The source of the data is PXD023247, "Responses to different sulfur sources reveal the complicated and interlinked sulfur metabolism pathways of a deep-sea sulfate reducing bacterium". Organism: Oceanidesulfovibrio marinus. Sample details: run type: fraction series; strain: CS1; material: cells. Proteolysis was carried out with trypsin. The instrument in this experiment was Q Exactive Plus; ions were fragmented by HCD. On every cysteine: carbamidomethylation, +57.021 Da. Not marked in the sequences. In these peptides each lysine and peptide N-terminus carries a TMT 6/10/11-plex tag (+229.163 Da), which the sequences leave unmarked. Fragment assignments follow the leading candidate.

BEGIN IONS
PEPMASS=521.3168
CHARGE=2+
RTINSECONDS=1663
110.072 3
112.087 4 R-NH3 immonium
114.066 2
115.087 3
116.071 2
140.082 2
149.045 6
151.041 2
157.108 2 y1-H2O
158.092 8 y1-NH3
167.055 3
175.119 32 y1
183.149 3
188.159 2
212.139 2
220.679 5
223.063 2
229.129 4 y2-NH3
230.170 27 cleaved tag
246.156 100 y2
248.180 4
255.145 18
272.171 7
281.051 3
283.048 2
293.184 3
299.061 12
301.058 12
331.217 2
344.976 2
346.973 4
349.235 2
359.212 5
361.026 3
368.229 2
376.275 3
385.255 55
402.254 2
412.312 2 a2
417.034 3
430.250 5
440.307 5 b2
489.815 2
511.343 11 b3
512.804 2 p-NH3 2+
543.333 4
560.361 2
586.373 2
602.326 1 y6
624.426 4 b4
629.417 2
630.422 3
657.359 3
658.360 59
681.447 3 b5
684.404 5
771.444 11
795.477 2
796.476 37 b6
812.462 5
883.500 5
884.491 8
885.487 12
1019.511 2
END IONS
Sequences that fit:
- PLAIGDAR: almost certain
Mods: only the fixed ones; Molecular formula: C43[13C]4H81N12[15N]O13; Measured neutral mass: 1040.619 Da